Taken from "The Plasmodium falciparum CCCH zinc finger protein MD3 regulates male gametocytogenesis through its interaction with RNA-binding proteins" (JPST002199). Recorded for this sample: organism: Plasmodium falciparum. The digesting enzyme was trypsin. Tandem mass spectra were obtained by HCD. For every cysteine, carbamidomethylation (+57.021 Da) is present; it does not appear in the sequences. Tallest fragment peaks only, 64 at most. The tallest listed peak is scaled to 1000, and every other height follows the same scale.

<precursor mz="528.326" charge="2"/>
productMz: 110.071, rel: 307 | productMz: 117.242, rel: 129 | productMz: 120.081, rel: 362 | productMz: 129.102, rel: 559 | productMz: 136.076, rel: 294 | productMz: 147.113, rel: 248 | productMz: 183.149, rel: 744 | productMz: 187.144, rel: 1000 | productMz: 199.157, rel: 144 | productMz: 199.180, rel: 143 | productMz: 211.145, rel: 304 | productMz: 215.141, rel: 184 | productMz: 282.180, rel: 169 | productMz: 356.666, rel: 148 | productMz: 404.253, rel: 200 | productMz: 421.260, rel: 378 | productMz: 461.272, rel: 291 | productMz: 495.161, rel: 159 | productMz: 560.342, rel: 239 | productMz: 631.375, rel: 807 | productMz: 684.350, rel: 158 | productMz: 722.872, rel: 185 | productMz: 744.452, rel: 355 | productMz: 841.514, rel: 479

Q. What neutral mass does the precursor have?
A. It is 1054.637 Da, since (m/z − 1.00728) × 2 gives that value.

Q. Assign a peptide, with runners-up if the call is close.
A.
1) TIPLAVGGTVK [confident, 99%]

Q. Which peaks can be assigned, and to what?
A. 129.102 y1-H2O, 147.113 y1, 183.149 int IP-CO, 187.144 a2, 211.145 int IP, 215.141 b2, 282.180 int PLA, 404.253 y4, 421.260 y9++, 461.272 y5, 560.342 y6, 631.375 y7, 744.452 y8, 841.514 y9

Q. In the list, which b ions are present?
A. b2.

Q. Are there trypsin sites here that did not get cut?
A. None were missed.

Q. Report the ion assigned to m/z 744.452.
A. The peak at m/z 744.452 is the ion y8, which here means the last 8 residues (LAVGGTVK), charge 1+.